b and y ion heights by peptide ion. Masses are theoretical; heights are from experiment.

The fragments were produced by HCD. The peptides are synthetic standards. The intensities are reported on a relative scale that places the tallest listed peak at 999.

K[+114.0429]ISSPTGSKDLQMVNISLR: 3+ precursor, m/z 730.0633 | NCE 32
mz=175.119; i=270; id=y1+
mz=288.203; i=50; id=y2+
mz=356.229; i=320; id=b2+
mz=375.235; i=230; id=y3+
mz=443.261; i=150; id=b3+
mz=488.319; i=100; id=y4+
mz=530.293; i=80; id=b4+
mz=558.288; i=120; id=b10++
mz=602.362; i=390; id=y5+
mz=658.871; i=90; id=y11++
mz=678.859; i=40; id=b12++
mz=701.430; i=420; id=y6+
mz=728.394; i=40; id=b6+
mz=730.898; i=90; id=y13++
mz=744.380; i=50; id=b13++
mz=781.422; i=100; id=y14++
mz=785.415; i=40; id=b7+
mz=829.948; i=949; id=y15++
mz=832.471; i=669; id=y7+
mz=873.464; i=290; id=y16++
mz=916.980; i=999; id=y17++
mz=960.530; i=490; id=y8+
mz=973.522; i=180; id=y18++
mz=1073.614; i=330; id=y9+
mz=1188.641; i=450; id=y10+
mz=1316.735; i=120; id=y11+
mz=1403.767; i=70; id=y12+
mz=1460.789; i=70; id=y13+
mz=1561.837; i=50; id=y14+

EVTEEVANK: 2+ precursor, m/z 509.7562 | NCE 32
mz=147.113; i=140; id=y1+
mz=229.118; i=270; id=b2+
mz=261.156; i=340; id=y2+
mz=330.166; i=20; id=b3+
mz=332.193; i=579; id=y3+
mz=345.177; i=10; id=y6++
mz=395.701; i=180; id=y7++
mz=431.261; i=410; id=y4+
mz=459.209; i=80; id=b4+
mz=560.304; i=739; id=y5+
mz=689.346; i=440; id=y6+
mz=790.394; i=999; id=y7+
mz=889.463; i=20; id=y8+

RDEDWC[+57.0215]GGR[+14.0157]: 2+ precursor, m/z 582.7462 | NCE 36
mz=189.135; i=360; id=y1+
mz=272.135; i=300; id=b2+
mz=303.178; i=140; id=y3+
mz=401.178; i=170; id=b3+
mz=463.208; i=110; id=y4+
mz=516.205; i=999; id=b4+
mz=649.287; i=949; id=y5+
mz=702.284; i=150; id=b5+
mz=764.314; i=130; id=y6+
mz=862.315; i=130; id=b6+
mz=893.357; i=220; id=y7+
mz=919.336; i=120; id=b7+
mz=976.358; i=200; id=b8+
mz=1008.384; i=230; id=y8+

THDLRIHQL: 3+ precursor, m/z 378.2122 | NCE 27
mz=132.102; i=299; id=y1+
mz=239.114; i=815; id=b2+
mz=260.160; i=115; id=y2+
mz=312.167; i=126; id=b5++
mz=333.706; i=161; id=y5++
mz=354.141; i=964; id=b3+
mz=368.709; i=57; id=b6++
mz=390.248; i=769; id=y6++
mz=397.219; i=80; id=y3+
mz=437.238; i=999; id=b7++
mz=447.761; i=390; id=y7++
mz=467.225; i=34; id=b4+
mz=501.267; i=448; id=b8++
mz=516.291; i=551; id=y8++
mz=623.326; i=92; id=b5+
mz=666.405; i=103; id=y5+
mz=736.410; i=218; id=b6+
mz=779.489; i=46; id=y6+
mz=873.469; i=207; id=b7+
mz=894.516; i=80; id=y7+

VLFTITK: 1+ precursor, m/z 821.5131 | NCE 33
mz=147.113; i=173; id=y1+
mz=213.160; i=999; id=b2+
mz=248.160; i=706; id=y2+
mz=360.228; i=519; id=b3+
mz=361.245; i=493; id=y3+
mz=461.276; i=932; id=b4+
mz=462.292; i=639; id=y4+
mz=574.360; i=93; id=b5+
mz=609.361; i=533; id=y5+
mz=675.408; i=80; id=b6+
mz=722.445; i=120; id=y6+

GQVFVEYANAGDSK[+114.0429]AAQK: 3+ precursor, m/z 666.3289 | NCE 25
mz=147.113; i=90; id=y1+
mz=186.087; i=979; id=b2+
mz=275.171; i=40; id=y2+
mz=285.156; i=400; id=b3+
mz=346.208; i=100; id=y3+
mz=417.246; i=80; id=y4+
mz=432.224; i=80; id=b4+
mz=495.254; i=50; id=y9++
mz=531.293; i=80; id=b5+
mz=552.276; i=90; id=y10++
mz=587.794; i=140; id=y11++
mz=659.383; i=50; id=y5+
mz=660.335; i=110; id=b6+
mz=669.326; i=270; id=y12++
mz=733.847; i=500; id=y13++
mz=746.416; i=110; id=y6+
mz=783.381; i=539; id=y14++
mz=856.916; i=999; id=y15++
mz=861.442; i=80; id=y7+
mz=906.450; i=549; id=y16++
mz=918.464; i=360; id=y8+
mz=989.501; i=170; id=y9+
mz=1103.544; i=270; id=y10+
mz=1174.581; i=180; id=y11+
mz=1337.644; i=80; id=y12+
mz=1466.687; i=50; id=y13+

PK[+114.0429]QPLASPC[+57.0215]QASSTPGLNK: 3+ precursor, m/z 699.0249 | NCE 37
mz=147.113; i=180; id=y1+
mz=261.156; i=400; id=y2+
mz=340.198; i=230; id=b2+
mz=374.240; i=50; id=y3+
mz=431.261; i=90; id=y4+
mz=467.261; i=50; id=b8++
mz=468.257; i=529; id=b3+
mz=528.314; i=999; id=y5+
mz=629.362; i=150; id=y6+
mz=630.306; i=60; id=y12++
mz=678.393; i=160; id=b5+
mz=716.394; i=90; id=y7+
mz=749.430; i=230; id=b6+
mz=803.426; i=250; id=y8+
mz=836.462; i=410; id=b7+
mz=874.463; i=230; id=y9+
mz=1002.521; i=60; id=y10+
mz=1162.552; i=50; id=y11+

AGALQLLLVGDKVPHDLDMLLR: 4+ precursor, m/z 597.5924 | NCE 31
mz=129.066; i=320; id=b2+
mz=175.119; i=110; id=y1+
mz=200.103; i=370; id=b3+
mz=288.203; i=30; id=y2+
mz=313.187; i=220; id=b4+
mz=401.287; i=40; id=y3+
mz=441.246; i=40; id=b5+
mz=503.601; i=40; id=y13+++
mz=506.766; i=50; id=y8++
mz=532.328; i=150; id=y4+
mz=536.624; i=80; id=y14+++
mz=554.330; i=60; id=b6+
mz=555.292; i=400; id=y9++
mz=574.319; i=90; id=y15+++
mz=604.826; i=70; id=y10++
mz=612.013; i=100; id=y16+++
mz=647.354; i=120; id=y5+
mz=649.708; i=190; id=y17+++
mz=667.414; i=60; id=b7+
mz=668.874; i=170; id=y11++
mz=692.394; i=140; id=y18+++
mz=730.089; i=90; id=y19+++
mz=753.768; i=50; id=y20+++
mz=754.898; i=639; id=y13++
mz=760.439; i=150; id=y6+
mz=772.775; i=130; id=y21+++
mz=780.498; i=30; id=b8+
mz=804.432; i=539; id=y14++
mz=860.974; i=629; id=y15++
mz=875.466; i=160; id=y7+
mz=917.516; i=370; id=y16++
mz=974.058; i=240; id=y17++
mz=1012.524; i=80; id=y8+
mz=1109.577; i=999; id=y9+
mz=1208.646; i=70; id=y10+

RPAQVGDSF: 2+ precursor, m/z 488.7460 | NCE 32
mz=166.086; i=599; id=y1+
mz=227.132; i=30; id=b4++
mz=253.118; i=350; id=y2+
mz=254.161; i=90; id=b2+
mz=276.666; i=20; id=b5++
mz=305.177; i=20; id=b6++
mz=325.198; i=60; id=b3+
mz=362.690; i=20; id=b7++
mz=406.206; i=40; id=b8++
mz=453.257; i=400; id=b4+
mz=524.235; i=30; id=y5+
mz=552.325; i=320; id=b5+
mz=609.347; i=250; id=b6+
mz=724.374; i=999; id=b7+
mz=811.406; i=470; id=b8+

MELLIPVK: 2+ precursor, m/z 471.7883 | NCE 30
mz=147.113; i=130; id=y1+
mz=246.181; i=30; id=y2+
mz=261.090; i=519; id=b2+
mz=341.747; i=10; id=y6++
mz=343.234; i=999; id=y3+
mz=374.174; i=140; id=b3+
mz=456.318; i=190; id=y4+
mz=487.258; i=50; id=b4+
mz=569.402; i=170; id=y5+
mz=600.343; i=20; id=b5+
mz=682.486; i=549; id=y6+
mz=811.529; i=320; id=y7+

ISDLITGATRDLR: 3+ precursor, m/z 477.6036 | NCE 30
mz=175.119; i=80; id=y1+
mz=201.123; i=140; id=b2+
mz=288.203; i=869; id=y2+
mz=316.150; i=140; id=b3+
mz=394.722; i=20; id=y7++
mz=403.230; i=10; id=y3+
mz=429.234; i=30; id=b4+
mz=445.246; i=130; id=y8++
mz=501.788; i=190; id=y9++
mz=558.330; i=270; id=y10++
mz=559.331; i=60; id=y4+
mz=615.844; i=500; id=y11++
mz=643.366; i=10; id=b6+
mz=659.360; i=999; id=y12++
mz=771.425; i=30; id=b8+
mz=872.472; i=60; id=b9+
mz=889.485; i=20; id=y8+

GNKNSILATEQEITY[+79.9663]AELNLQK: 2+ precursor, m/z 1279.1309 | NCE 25
mz=275.171; i=400; id=y2+
mz=300.167; i=110; id=b3+
mz=388.255; i=490; id=y3+
mz=414.210; i=200; id=b4+
mz=501.242; i=130; id=b5+
mz=502.298; i=719; id=y4+
mz=614.326; i=969; id=b6+
mz=615.382; i=529; id=y5+
mz=727.410; i=959; id=b7+
mz=744.425; i=470; id=y6+
mz=798.447; i=999; id=b8+
mz=815.462; i=539; id=y7+
mz=899.495; i=539; id=b9+
mz=1028.537; i=559; id=b10+
mz=1058.492; i=320; id=y8+
mz=1142.049; i=250; id=b20++
mz=1156.596; i=370; id=b11+
mz=1159.539; i=769; id=y9+
mz=1193.599; i=480; id=y20++
mz=1206.078; i=390; id=b21++
mz=1250.620; i=200; id=y21++
mz=1272.624; i=500; id=y10+
mz=1285.638; i=450; id=b12+
mz=1398.722; i=490; id=b13+
mz=1401.666; i=180; id=y11+
mz=1759.815; i=170; id=y14+

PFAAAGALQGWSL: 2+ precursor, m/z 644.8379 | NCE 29
mz=132.102; i=270; id=y1+
mz=219.134; i=999; id=y2+
mz=245.128; i=190; id=b2+
mz=316.166; i=370; id=b3+
mz=387.203; i=270; id=b4+
mz=405.213; i=90; id=y3+
mz=458.240; i=180; id=b5+
mz=462.235; i=30; id=y4+
mz=515.261; i=170; id=b6+
mz=586.298; i=519; id=b7+
mz=590.293; i=80; id=y5+
mz=699.382; i=300; id=b8+
mz=703.377; i=60; id=y6+
mz=827.441; i=280; id=b9+
mz=831.436; i=20; id=y8+
mz=884.462; i=470; id=b10+
mz=902.473; i=30; id=y9+
mz=973.510; i=30; id=y10+
mz=1070.542; i=90; id=b11+
mz=1157.574; i=40; id=b12+